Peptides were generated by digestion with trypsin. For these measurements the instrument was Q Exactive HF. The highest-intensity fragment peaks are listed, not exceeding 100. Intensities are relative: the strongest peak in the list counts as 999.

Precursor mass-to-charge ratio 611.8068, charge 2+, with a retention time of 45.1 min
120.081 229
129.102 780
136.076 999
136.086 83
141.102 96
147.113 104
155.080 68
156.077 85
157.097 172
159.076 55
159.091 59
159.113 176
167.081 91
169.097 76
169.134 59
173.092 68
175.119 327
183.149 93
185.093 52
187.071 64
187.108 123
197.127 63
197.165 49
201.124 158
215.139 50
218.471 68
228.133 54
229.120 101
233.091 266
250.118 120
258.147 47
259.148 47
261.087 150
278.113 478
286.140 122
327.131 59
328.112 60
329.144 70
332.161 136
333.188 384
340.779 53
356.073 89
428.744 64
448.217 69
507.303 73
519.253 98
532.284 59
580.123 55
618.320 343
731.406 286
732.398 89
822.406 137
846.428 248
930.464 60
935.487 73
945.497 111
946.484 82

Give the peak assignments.
175.119  y1
333.188  y3
448.217  y4
519.253  y5
618.320  y6
731.406  y7
846.428  y8
945.497  y9
278.113  b2
261.087  b2-17
250.118  a2
159.076  int(SA)
187.071  int(AD)
201.124  int(DI-28)
229.120  int(DI)
286.140  int(VAD)
329.144  int(NVD)
136.076  immonium Y

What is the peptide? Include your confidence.
  YNVDIVADSAR - 0.99

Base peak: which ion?
The peak at m/z 136.076 is immonium Y: the immonium ion of tyrosine.

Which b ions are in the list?
b2.

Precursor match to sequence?
The deviation from the calculated m/z of 611.8068 is +0.1 ppm.